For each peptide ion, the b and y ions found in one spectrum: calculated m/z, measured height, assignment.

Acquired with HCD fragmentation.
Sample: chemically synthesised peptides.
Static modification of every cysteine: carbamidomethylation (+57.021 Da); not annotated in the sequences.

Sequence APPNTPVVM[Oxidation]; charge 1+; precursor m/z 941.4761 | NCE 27
<peaks>
mz: 166.053, int: 1 "y1"
mz: 169.097, int: 10 "b2"
mz: 265.122, int: 15 "y2"
mz: 266.150, int: 3 "b3"
mz: 380.193, int: 5 "b4"
mz: 461.243, int: 100 "y4"
mz: 481.241, int: 39 "b5"
mz: 562.291, int: 15 "y5"
mz: 578.293, int: 2 "b6"
mz: 677.362, int: 23 "b7"
mz: 773.386, int: 23 "y7"
mz: 776.430, int: 56 "b8"
mz: 870.439, int: 38 "y8"
</peaks>

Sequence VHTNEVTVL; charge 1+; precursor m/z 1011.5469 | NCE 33
<peaks>
mz: 237.135, int: 100 "b2"
mz: 338.182, int: 40 "b3"
mz: 452.225, int: 13 "b4"
mz: 581.268, int: 82 "b5"
mz: 680.336, int: 34 "b6"
mz: 781.384, int: 19 "b7"
mz: 880.452, int: 13 "b8"
mz: 912.479, int: 7 "y8"
</peaks>

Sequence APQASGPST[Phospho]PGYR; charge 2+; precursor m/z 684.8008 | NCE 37
<peaks>
mz: 169.097, int: 12 "b2"
mz: 175.119, int: 9 "y1"
mz: 297.156, int: 29 "b3"
mz: 338.182, int: 5 "y2"
mz: 368.193, int: 11 "b4"
mz: 395.204, int: 3 "y3"
mz: 429.181, int: 2 "y7++"
mz: 455.225, int: 4 "b5"
mz: 492.257, int: 100 "y4"
mz: 512.246, int: 2 "b6"
mz: 649.282, int: 1 "y12++"
mz: 857.355, int: 5 "y7"
mz: 914.377, int: 5 "y8"
mz: 1001.409, int: 7 "y9"
mz: 1072.446, int: 9 "y10"
</peaks>

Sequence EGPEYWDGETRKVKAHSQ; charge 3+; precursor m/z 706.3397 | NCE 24
<peaks>
mz: 147.076, int: 7 "y1"
mz: 234.108, int: 7 "y2"
mz: 284.124, int: 2 "b3"
mz: 413.167, int: 5 "b4"
mz: 527.809, int: 7 "y9++"
mz: 570.299, int: 2 "y5"
mz: 576.230, int: 5 "b5"
mz: 620.841, int: 29 "y11++"
mz: 669.368, int: 2 "y6"
mz: 678.355, int: 38 "y12++"
mz: 771.395, int: 100 "y13++"
mz: 852.926, int: 57 "y14++"
mz: 917.448, int: 12 "y15++"
mz: 942.455, int: 2 "b16++"
mz: 965.974, int: 10 "y16++"
mz: 985.971, int: 2 "b17++"
</peaks>

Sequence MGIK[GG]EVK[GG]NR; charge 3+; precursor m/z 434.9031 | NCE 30
<peaks>
mz: 175.119, int: 28 "y1"
mz: 189.069, int: 24 "b2"
mz: 266.154, int: 5 "y3++"
mz: 289.162, int: 61 "y2"
mz: 302.153, int: 6 "b3"
mz: 315.688, int: 5 "y4++"
mz: 501.278, int: 54 "y6++"
mz: 531.300, int: 100 "y3"
mz: 544.291, int: 8 "b4"
mz: 557.820, int: 30 "y7++"
mz: 586.331, int: 24 "y8++"
mz: 630.368, int: 49 "y4"
mz: 673.334, int: 13 "b5"
mz: 759.411, int: 67 "y5"
mz: 772.402, int: 5 "b6"
mz: 1001.549, int: 13 "y6"
</peaks>

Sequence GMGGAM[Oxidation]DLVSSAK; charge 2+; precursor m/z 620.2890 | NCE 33
<peaks>
mz: 147.113, int: 25 "y1"
mz: 189.069, int: 35 "b2"
mz: 218.150, int: 20 "y2"
mz: 246.091, int: 16 "b3"
mz: 303.112, int: 3 "b4"
mz: 305.182, int: 26 "y3"
mz: 374.149, int: 3 "b5"
mz: 392.214, int: 100 "y4"
mz: 433.718, int: 24 "y8++"
mz: 469.237, int: 16 "y9++"
mz: 491.282, int: 53 "y5"
mz: 497.747, int: 4 "y10++"
mz: 526.258, int: 16 "y11++"
mz: 591.778, int: 8 "y12++"
mz: 604.366, int: 43 "y6"
mz: 719.393, int: 68 "y7"
mz: 749.296, int: 2 "b8"
mz: 866.429, int: 44 "y8"
mz: 937.466, int: 14 "y9"
mz: 994.487, int: 15 "y10"
mz: 1051.509, int: 62 "y11"
</peaks>

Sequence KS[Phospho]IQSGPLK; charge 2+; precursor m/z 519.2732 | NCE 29
<peaks>
mz: 147.113, int: 87 "y1"
mz: 260.197, int: 15 "y2"
mz: 296.101, int: 21 "b2"
mz: 357.250, int: 33 "y3"
mz: 414.271, int: 26 "y4"
mz: 501.303, int: 69 "y5"
mz: 629.362, int: 46 "y6"
mz: 681.297, int: 26 "b6"
mz: 742.446, int: 100 "y7"
mz: 891.434, int: 21 "b8"
mz: 909.444, int: 67 "y8"
</peaks>

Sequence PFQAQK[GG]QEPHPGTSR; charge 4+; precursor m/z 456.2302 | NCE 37
<peaks>
mz: 175.119, int: 5 "y1"
mz: 245.128, int: 13 "b2"
mz: 259.140, int: 19 "y5++"
mz: 262.151, int: 4 "y2"
mz: 327.670, int: 6 "y6++"
mz: 363.199, int: 4 "y3"
mz: 373.187, int: 22 "b3"
mz: 376.196, int: 9 "y7++"
mz: 420.220, int: 25 "y4"
mz: 444.224, int: 10 "b4"
mz: 504.746, int: 2 "y9++"
mz: 517.273, int: 100 "y5"
mz: 572.283, int: 5 "b5"
mz: 625.815, int: 1 "y10++"
mz: 654.332, int: 5 "y6"
mz: 725.363, int: 1 "y12++"
mz: 751.385, int: 23 "y7"
mz: 880.427, int: 4 "y8"
mz: 1008.486, int: 2 "y9"
</peaks>

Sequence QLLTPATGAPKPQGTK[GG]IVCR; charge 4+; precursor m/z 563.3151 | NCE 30
<peaks>
mz: 175.119, int: 8 "y1"
mz: 242.150, int: 16 "b2"
mz: 335.150, int: 12 "y2"
mz: 355.234, int: 9 "b3"
mz: 395.224, int: 12 "y5++"
mz: 434.218, int: 31 "y3"
mz: 445.747, int: 4 "y6++"
mz: 456.282, int: 15 "b4"
mz: 466.594, int: 13 "y11+++"
mz: 474.258, int: 3 "y7++"
mz: 490.273, int: 4 "y12+++"
mz: 509.280, int: 1 "y13+++"
mz: 542.963, int: 4 "y14+++"
mz: 547.302, int: 36 "y4"
mz: 553.334, int: 1 "b5"
mz: 566.642, int: 2 "y15+++"
mz: 586.814, int: 61 "y9++"
mz: 598.993, int: 98 "y16+++"
mz: 606.348, int: 19 "b17+++"
mz: 624.372, int: 6 "b6"
mz: 632.676, int: 25 "y17+++"
mz: 650.861, int: 8 "y10++"
mz: 699.388, int: 100 "y11++"
mz: 731.407, int: 4 "b15++"
mz: 734.906, int: 15 "y12++"
mz: 763.417, int: 66 "y13++"
mz: 782.441, int: 5 "b8"
mz: 789.440, int: 9 "y5"
mz: 813.941, int: 88 "y14++"
mz: 849.459, int: 37 "y15++"
mz: 852.476, int: 2 "b16++"
mz: 890.488, int: 3 "y6"
mz: 897.986, int: 18 "y16++"
mz: 947.509, int: 8 "y7"
mz: 948.510, int: 4 "y17++"
mz: 1172.620, int: 23 "y9"
</peaks>